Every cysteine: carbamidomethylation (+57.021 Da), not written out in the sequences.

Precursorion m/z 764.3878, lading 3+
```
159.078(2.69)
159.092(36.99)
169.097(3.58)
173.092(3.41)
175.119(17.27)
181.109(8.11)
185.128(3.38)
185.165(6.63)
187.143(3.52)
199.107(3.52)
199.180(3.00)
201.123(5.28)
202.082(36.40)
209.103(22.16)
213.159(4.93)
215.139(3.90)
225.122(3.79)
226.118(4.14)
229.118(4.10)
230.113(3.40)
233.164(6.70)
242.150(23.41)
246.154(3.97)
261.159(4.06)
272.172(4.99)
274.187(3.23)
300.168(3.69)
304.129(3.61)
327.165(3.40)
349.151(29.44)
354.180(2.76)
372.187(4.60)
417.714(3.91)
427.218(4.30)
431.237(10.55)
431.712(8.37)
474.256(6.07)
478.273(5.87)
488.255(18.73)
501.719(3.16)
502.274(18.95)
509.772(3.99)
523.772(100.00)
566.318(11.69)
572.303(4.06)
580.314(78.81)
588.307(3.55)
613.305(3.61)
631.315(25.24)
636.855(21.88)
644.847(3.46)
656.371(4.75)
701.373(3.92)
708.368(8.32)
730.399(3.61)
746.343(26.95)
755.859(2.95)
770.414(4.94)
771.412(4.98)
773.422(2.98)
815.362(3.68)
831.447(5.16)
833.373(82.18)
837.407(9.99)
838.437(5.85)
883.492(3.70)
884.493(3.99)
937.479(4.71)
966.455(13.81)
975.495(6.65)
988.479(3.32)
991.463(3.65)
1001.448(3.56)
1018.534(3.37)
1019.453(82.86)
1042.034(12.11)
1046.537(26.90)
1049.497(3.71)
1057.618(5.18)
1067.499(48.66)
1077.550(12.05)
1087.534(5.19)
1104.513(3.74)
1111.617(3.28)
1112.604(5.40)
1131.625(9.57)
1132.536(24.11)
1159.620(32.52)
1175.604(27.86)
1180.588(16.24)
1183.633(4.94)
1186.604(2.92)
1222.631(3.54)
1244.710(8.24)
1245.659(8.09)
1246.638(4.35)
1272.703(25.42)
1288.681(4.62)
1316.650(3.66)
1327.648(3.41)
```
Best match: HAAERPEALALLWSDEAGQAR (near certain)
Chemical formula: C99H155N31O32
Theoretical neutral mass: 2290.1454 Da
Cleavages seen: 14 of 20
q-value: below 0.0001
Protein match: AMP-binding protein (MXAN_0949, Q1DDR3)
Residues: 47-67
Organism: Myxococcus xanthus
Precursor neutral mass: 2290.142 Da
Residues the ladder does not order: A3-A8, G18-Q19
What each peak is:
523.772  b10++
1019.453  y9
833.373  y8
580.314  b11++
159.092  imm. W
1159.620  b11
746.343  y7
1046.537  b10
1272.703  b12
631.315  y6
1132.536  y10
209.103  b2
636.855  b12++
502.274  y5
488.255  b9++
175.119  y1
1042.034  y19++
1077.550  y20++
431.237  y4
1131.625  a11
431.712  b8++
1244.710  a12
181.109  a2
975.495  b9
246.154  y2
300.168  internal LW
815.362  y8-H2O
1316.650  y12
613.305  y6-H2O
1001.448  y9-H2O
185.128  internal AL
501.719  y9-NH3++

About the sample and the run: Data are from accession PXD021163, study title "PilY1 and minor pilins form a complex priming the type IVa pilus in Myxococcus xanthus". Sample source (organism): Myxococcus xanthus DK 1622. The sample: strain: DK1622 derivative. For digestion, trypsin was used. MS used: Q Exactive.